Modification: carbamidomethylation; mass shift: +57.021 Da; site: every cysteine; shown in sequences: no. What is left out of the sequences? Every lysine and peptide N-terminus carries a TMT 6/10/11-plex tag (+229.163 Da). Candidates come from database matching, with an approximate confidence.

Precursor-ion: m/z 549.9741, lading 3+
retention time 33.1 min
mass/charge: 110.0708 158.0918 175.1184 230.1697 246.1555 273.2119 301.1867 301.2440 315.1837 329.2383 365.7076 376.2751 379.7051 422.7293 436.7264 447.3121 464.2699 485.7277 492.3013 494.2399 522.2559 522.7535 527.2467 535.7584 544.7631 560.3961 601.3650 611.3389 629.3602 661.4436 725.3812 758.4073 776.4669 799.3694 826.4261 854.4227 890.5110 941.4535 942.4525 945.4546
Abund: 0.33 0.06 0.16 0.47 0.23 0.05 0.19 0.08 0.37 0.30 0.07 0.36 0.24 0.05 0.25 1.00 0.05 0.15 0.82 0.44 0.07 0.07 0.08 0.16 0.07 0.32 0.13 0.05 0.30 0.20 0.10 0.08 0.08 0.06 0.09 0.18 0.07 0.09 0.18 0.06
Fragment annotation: 376.2751 is y1, 447.3121 is y2, 560.3961 is y3, 661.4436 is y4, 776.4669 is y5, 890.5110 is y6, 329.2383 is b1, 492.3013 is b2, 629.3602 is b3, 315.1837 is b3^2, 758.4073 is b4, 379.7051 is b4^2, 436.7264 is b5^2, 494.2399 is b6^2, 544.7631 is b7^2, 485.7277 is b6-17^2, 535.7584 is b7-18^2, 301.2440 is a1, 601.3650 is a3, 110.0708 is H immonium, 230.1697 is whole tag
Candidate: VYHENDTIAK (99%)
Mods: only the fixed ones
Formula: C68[13C]8H120N16[15N]2O22
Mass error: -1.8 ppm
Intensity explained: 77%
Bond coverage: 9 of 9
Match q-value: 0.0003
Specificity: one end was not made by the enzyme

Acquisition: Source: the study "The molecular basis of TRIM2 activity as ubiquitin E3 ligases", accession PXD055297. The study covers Homo sapiens and Mus musculus. Sample details: method: TMT isobaric labelling, high pH reversed-phase fractionation, nanoLC-MS/MS DDA; fraction: fraction 10. The peptides come from proteins digested with trypsin. The fragmentation method was HCD.